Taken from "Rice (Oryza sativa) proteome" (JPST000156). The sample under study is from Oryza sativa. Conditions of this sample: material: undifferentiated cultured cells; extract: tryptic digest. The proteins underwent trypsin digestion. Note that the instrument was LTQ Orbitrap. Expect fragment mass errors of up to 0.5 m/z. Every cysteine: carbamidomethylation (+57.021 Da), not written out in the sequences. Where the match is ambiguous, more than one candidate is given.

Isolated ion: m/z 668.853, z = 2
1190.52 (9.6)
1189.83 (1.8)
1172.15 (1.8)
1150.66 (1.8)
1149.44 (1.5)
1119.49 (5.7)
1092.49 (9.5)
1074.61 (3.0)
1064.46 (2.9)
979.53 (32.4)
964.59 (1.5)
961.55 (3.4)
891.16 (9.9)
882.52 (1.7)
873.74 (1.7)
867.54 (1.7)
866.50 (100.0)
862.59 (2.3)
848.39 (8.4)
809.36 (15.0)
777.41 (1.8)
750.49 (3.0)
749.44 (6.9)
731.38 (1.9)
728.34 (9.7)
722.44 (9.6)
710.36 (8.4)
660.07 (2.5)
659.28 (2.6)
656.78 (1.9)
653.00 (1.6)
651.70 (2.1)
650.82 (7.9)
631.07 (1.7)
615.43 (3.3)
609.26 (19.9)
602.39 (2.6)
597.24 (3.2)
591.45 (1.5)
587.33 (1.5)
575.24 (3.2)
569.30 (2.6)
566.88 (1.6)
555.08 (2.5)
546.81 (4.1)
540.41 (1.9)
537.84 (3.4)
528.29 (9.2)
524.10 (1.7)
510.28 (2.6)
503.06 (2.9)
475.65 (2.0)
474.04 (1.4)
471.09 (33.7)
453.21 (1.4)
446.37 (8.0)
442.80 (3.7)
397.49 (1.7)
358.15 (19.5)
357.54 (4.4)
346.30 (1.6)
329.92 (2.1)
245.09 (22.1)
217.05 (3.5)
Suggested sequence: DELLGSLYDLAK
Reliability: near certain, 99%
Share of listed intensity explained: 79%
Bond coverage: 9 of 11
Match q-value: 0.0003
Precursor neutral mass: 1335.691 Da
Residues whose order the peaks leave open: D1-E2, D9-L10
Peak annotations:
1190.52 (9.6) b11
1189.83 (1.8) ?
1172.15 (1.8) ?
1150.66 (1.8) ?
1149.44 (1.5) ?
1119.49 (5.7) b10
1092.49 (9.5) y10
1074.61 (3.0) y10-H2O
1064.46 (2.9) ?
979.53 (32.4) y9
964.59 (1.5) ?
961.55 (3.4) y9-H2O
891.16 (9.9) b8
882.52 (1.7) ?
873.74 (1.7) ?
867.54 (1.7) y8 iso1
866.50 (100.0) y8
862.59 (2.3) ?
848.39 (8.4) y8-H2O
809.36 (15.0) y7
777.41 (1.8) ?
750.49 (3.0) ?
749.44 (6.9) ?
731.38 (1.9) ?
728.34 (9.7) b7
722.44 (9.6) y6
710.36 (8.4) b7-H2O
660.07 (2.5) ?
659.28 (2.6) ?
656.78 (1.9) ?
653.00 (1.6) ?
651.70 (2.1) ?
650.82 (7.9) ?
631.07 (1.7) ?
615.43 (3.3) b6
609.26 (19.9) y5
602.39 (2.6) ?
597.24 (3.2) b6-H2O
591.45 (1.5) ?
587.33 (1.5) ?
575.24 (3.2) ?
569.30 (2.6) ?
566.88 (1.6) ?
555.08 (2.5) ?
546.81 (4.1) y10(2+)
540.41 (1.9) ?
537.84 (3.4) ?
528.29 (9.2) b5
524.10 (1.7) ?
510.28 (2.6) b5-H2O
503.06 (2.9) ?
475.65 (2.0) ?
474.04 (1.4) ?
471.09 (33.7) b4
453.21 (1.4) ?
446.37 (8.0) y4
442.80 (3.7) ?
397.49 (1.7) ?
358.15 (19.5) b3
357.54 (4.4) ?
346.30 (1.6) ?
329.92 (2.1) ?
245.09 (22.1) b2
217.05 (3.5) a2